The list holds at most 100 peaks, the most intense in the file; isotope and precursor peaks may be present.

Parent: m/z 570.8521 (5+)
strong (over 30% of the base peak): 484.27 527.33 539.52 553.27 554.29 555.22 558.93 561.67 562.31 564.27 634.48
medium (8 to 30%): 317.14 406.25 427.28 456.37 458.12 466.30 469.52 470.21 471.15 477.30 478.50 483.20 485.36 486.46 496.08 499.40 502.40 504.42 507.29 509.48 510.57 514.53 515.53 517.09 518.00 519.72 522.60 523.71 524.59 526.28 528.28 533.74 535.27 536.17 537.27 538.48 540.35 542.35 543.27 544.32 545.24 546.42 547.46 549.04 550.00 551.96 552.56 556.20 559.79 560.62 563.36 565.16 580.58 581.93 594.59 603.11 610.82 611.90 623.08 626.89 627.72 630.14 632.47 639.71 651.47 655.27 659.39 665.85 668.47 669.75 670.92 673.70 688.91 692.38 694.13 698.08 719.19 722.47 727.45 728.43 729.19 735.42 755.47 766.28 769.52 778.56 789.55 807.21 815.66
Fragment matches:
- y4, 484.27
- y6, 668.47
- b3, 317.14
- y3, 427.28
Leading candidate: C(cam)GVC(cam)GHDLAHLSSPHEHQC(cam)LAGHDR
Match confidence: confident, 99%
PTMs: carbamidomethylation on C1, carbamidomethylation on C4 and carbamidomethylation on C19
Calculated mass: 2849.2293 Da
Explained intensity: 4%
Backbone bonds with an ion: 4 of 24
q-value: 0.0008
Precursor neutral mass: 2849.224 Da
Residues whose order the peaks leave open: C1-V3, C4-C19, L20-A21, H23-R25

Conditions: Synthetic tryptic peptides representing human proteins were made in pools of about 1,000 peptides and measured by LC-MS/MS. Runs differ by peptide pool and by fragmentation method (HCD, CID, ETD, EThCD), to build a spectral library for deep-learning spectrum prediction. Recorded for this sample: run type: standard; material: synthetic tryptic peptide pool. Fragment spectra were generated by CID and measured on Orbitrap Fusion ETD. Fragment m/z values are accurate only to about 0.5. The peptides are synthetic standards.